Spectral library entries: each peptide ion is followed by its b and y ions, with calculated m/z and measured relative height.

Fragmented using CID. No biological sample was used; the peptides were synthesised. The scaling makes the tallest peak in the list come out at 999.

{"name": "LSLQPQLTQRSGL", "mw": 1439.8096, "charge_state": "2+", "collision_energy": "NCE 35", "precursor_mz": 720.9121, "mz": [1127.617,999.558,902.505,881.509,667.377,664.370,655.365,620.854,564.312,560.315,539.319,500.283,442.266,331.185,314.207], "intensity": [30,999,20,30,10,30,40,110,130,90,20,90,190,40,20], "label": ["y10","y9","y8","b8","b6","y12++","b12++","y11++","y10++","y5","b5","y9++","b4","y6++","b3"]}

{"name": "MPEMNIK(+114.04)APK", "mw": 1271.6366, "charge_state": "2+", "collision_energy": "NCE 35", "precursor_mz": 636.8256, "mz": [1141.603,1126.538,1044.551,1029.486,958.448,915.508,784.468,716.311,670.425,603.227,571.305,563.773,557.341,522.779,515.246,489.184,358.143,315.203,244.166,229.101], "intensity": [100,10,160,190,130,200,220,80,100,50,999,20,260,40,10,50,170,130,100,20], "label": ["y9","b9","y8","b8","b7","y7","y6","b6","y5","b5","y9++","b9++","y4","y8++","b8++","b4","b3","y3","y2","b2"]}

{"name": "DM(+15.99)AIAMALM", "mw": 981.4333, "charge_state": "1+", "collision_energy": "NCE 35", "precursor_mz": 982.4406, "mz": [833.390,720.378,649.268,536.257,518.228,447.191], "intensity": [999,400,100,20,30,20], "label": ["b8","y7","b6","y5","b5","b4"]}

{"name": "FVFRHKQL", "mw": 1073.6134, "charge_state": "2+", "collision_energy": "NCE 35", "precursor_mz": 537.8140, "mz": [828.484,815.468,687.373,681.415,550.314,525.314,472.267,464.280,414.746,408.237,394.213,388.255,260.160,247.144], "intensity": [160,360,120,30,70,50,999,70,150,240,10,70,70,40], "label": ["y6","b6","b5","y5","b4","y4","b7++","y7++","y6++","b6++","b3","y3","y2","b2"]}

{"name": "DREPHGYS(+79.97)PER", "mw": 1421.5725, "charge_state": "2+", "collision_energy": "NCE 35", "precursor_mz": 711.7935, "mz": [1248.468,1151.452,1022.373,925.356,855.374,788.297,731.276,692.311,654.280,635.290,624.738,568.213,511.708,498.231,401.178,272.135], "intensity": [50,20,130,130,60,60,10,30,999,70,50,30,20,10,290,50], "label": ["b10","y9","b8","y7","b7","y6","y5","b6","y10++","b5","b10++","y4","y8++","b4","b3","b2"]}

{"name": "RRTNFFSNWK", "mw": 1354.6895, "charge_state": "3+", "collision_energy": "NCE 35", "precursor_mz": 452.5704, "mz": [1023.512,828.404,681.336,675.369,605.299,600.301,534.267,528.300,522.251,512.260,447.235,411.722,341.171,338.188,333.192,313.210,267.637,264.654,207.632,157.108,147.113], "intensity": [21,21,42,11,673,21,126,42,42,999,568,84,21,32,116,21,21,21,11,21,137], "label": ["b8","y6","y5","b5","b9++","y9++","y4","b4","y8++","b8++","y3","b6++","y5++","b5++","y2","b2","y4++","b4++","b3++","b2++","y1"]}

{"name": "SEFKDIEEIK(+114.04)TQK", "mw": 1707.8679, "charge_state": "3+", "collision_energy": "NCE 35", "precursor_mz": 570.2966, "mz": [1217.637,1091.526,989.526,978.441,860.484,849.399,811.425,781.888,746.904,731.441,720.356,717.859,673.370,667.335,618.357,609.322,607.272,551.809,546.266,495.267,492.245,489.724,430.745,425.203,376.219,366.224,364.150,360.682,309.682,275.171,217.082], "intensity": [10,250,20,470,190,250,30,110,999,280,200,50,120,100,829,40,200,769,100,40,60,220,70,60,440,230,40,10,90,40,220], "label": ["y9","b9","y7","b8","y6","b7","y12++","b12++","y11++","y5","b6","b11++","y10++","b10++","y4","y9++","b5","y8++","b9++","y7++","b4","b8++","y6++","b7++","y3","y5++","b3","b6++","y4++","y2","b2"]}

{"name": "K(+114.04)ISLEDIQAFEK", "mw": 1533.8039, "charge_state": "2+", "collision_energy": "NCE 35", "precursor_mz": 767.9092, "mz": [1388.706,1292.673,1259.663,1179.589,1112.595,1092.557,1041.557,979.473,913.499,850.430,800.415,735.404,694.856,685.388,646.840,622.320,556.345,494.261,443.261,423.224,356.229,276.155], "intensity": [40,40,60,999,40,190,60,190,80,150,60,140,10,70,20,90,90,100,90,60,180,20], "label": ["b11","y11","b10","y10","b9","y9","b8","y8","b7","y7","b6","y6","b11++","b5","y11++","y5","b4","y4","b3","y3","b2","y2"]}

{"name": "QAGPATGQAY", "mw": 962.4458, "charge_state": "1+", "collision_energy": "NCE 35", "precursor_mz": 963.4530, "mz": [835.394,782.379,764.357,711.342,707.336,583.283,539.246,526.262,425.214,381.177], "intensity": [37,305,999,146,402,146,195,110,37,12], "label": ["y9","b9","y8","b8","y7","b7","y5","b6","b5","y3"]}

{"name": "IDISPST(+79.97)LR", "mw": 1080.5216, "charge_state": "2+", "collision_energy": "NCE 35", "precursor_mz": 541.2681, "mz": [968.445,907.417,853.418,794.333,740.334,653.302,613.319,556.249,526.287,484.726,469.217,429.234,427.213,370.671,342.202,327.155,288.203,229.118,175.119], "intensity": [60,40,280,10,789,999,20,70,40,70,60,300,380,40,170,160,80,160,50], "label": ["y8","b8","y7","b7","y6","y5","b6","y4","b5","y8++","y3","b4","y7++","y6++","b3","y5++","y2","b2","y1"]}

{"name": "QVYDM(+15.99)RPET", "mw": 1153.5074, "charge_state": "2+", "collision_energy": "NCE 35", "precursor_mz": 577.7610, "mz": [927.388,809.361,764.324,653.260,649.297,518.232,513.732,506.225,502.262,464.197,405.184,391.198,382.666,346.161,249.108,228.134], "intensity": [579,40,470,40,390,689,40,200,539,999,10,60,80,330,30,120], "label": ["y7","b6","y6","b5","y5","b8++","y8++","b4","y4","y7++","b6++","b3","y6++","y3","y2","b2"]}

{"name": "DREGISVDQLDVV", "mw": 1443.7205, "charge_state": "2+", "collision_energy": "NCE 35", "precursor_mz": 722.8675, "mz": [1228.580,1173.600,1113.553,1000.469,874.452,872.411,757.384,688.351,665.354,664.328,658.315,614.794,573.324,571.283,557.280,500.738,458.199,445.266,401.178,272.135,217.155], "intensity": [110,10,100,50,80,50,170,100,120,999,40,260,30,190,30,10,10,20,10,10,30], "label": ["b11","y11","b10","b9","y8","b8","b7","y6","y12++","b12++","b6","b11++","y5","b5","b10++","b9++","b4","y4","b3","b2","y2"]}